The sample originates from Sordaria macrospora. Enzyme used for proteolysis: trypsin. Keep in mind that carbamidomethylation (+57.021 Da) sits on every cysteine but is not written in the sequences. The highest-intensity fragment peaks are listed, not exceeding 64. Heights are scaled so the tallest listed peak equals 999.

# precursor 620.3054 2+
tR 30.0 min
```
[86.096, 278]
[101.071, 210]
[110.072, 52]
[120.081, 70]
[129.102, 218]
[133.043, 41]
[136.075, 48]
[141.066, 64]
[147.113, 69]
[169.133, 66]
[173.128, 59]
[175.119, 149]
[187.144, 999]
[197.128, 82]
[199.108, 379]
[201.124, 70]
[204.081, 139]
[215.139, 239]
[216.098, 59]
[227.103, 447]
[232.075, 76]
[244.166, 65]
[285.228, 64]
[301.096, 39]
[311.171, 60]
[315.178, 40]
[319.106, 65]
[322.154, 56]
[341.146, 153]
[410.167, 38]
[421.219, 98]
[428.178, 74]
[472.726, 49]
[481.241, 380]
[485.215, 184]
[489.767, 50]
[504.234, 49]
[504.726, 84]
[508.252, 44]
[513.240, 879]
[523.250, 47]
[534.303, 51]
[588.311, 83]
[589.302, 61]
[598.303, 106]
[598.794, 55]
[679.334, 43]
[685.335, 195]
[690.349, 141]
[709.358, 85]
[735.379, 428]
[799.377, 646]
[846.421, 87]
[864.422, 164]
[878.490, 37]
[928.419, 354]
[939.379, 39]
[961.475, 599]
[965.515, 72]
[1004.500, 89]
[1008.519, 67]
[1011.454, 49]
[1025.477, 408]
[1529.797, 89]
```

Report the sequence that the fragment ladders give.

Converting the precursor at m/z 620.3054 (2+) to neutral mass gives 1238.596 Da.

y series, reading in from the C-terminus, initial value water plus a proton (19.018):
y1 175.119: +156.101 = R
y2 322.154: +147.035 = M(+15.99)
y3 485.215: +163.061 = Y
y4 598.303: +113.088 = L/I
y5 685.335: +87.032 = S
y6 799.377: +114.042 = N
y7 928.419: +129.042 = E
y8 1025.477: +97.058 = P
MH+ minus the last y ion: 214.13 = a mass that would fit L/I + T

Putting the steps together: <gap 214.13>PENSLYM[+15.9949]R. This is not a full sequence. Any L could be I.

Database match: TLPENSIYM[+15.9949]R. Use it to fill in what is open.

214.13: TL, 214.132 by calculation
Calculated mass 1238.597 Da; observed 1238.596 Da.

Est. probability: 99%
What each peak is: a2 (187.144) | y8^2 (513.240) | y6 (799.377) | y8-CH4SO (961.475) | internal PE (227.103) | y6-CH4SO (735.379) | y8 (1025.477) | y8-CH4SO^2 (481.241) | internal PE-CO (199.108) | y7 (928.419) | imm(L/I) (86.096) | b2 (215.139) | y5 (685.335) | y3 (485.215) | y7-CH4SO (864.422) | internal PEN (341.146) | y1 (175.119) | y4 (598.303) | y3-CH4SO (421.219) | y8-NH3^2 (504.726) | b2-H2O (197.128) | internal PENS (428.178) | internal SI (201.124) | internal SI-CO (173.128) | y2 (322.154) | y4-CH4SO (534.303) | y8-H2O^2 (504.234) | imm(Y) (136.075)